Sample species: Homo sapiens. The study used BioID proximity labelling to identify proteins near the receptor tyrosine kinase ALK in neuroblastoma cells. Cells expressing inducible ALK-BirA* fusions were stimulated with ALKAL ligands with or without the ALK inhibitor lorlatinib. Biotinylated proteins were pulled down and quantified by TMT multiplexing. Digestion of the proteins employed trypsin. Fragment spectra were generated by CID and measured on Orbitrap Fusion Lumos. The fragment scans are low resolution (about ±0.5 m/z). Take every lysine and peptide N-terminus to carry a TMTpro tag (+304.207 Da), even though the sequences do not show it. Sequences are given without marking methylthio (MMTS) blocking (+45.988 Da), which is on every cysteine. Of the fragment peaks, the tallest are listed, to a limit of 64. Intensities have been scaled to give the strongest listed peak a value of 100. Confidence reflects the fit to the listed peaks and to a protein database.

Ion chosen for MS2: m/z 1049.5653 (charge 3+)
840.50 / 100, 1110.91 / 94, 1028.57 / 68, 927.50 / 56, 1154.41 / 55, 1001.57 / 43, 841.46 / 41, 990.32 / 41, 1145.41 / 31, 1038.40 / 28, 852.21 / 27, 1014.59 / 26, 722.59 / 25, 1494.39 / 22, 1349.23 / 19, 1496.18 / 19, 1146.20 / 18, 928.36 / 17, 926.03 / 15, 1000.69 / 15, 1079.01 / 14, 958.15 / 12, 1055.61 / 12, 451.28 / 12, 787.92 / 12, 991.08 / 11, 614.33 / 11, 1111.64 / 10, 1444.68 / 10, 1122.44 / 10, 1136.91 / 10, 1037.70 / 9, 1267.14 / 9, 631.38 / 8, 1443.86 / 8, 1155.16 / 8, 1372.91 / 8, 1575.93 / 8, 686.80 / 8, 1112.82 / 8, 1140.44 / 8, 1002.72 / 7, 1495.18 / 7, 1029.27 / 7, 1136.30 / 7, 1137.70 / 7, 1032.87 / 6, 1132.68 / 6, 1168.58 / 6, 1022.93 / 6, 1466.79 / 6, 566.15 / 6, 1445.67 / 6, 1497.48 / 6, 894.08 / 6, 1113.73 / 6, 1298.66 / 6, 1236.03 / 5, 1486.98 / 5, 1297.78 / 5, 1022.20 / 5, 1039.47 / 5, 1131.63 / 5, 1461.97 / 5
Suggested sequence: KHQELQAMQM(+15.99)ELQSPEYK (55%); KHQELQAM(+15.99)QMELQSPEYK (40%)
Annotated peaks (top candidate):
- y1, 451.28
- y2, 614.33
- b7(2+), 722.59
- b8(2+), 787.92
- y4, 840.50
- y4 13C, 841.46
- b9(2+), 852.21
- y5, 927.50
- y5 13C, 928.36
- b11(2+), 990.32
- b12-H2O(2+) or y6-H2O, 1037.70
- y6-NH3 or b12-NH3(2+), 1038.40
- y6, 1055.61
- b13(2+), 1110.91
- b4, 1131.63
- y16(2+), 1136.91
- b14(2+), 1154.41
- y7, 1168.58
- b16(2+), 1267.14
- y8, 1297.78
- b6, 1372.91
- b7, 1443.86
- y9, 1444.68
- y9 13C, 1445.67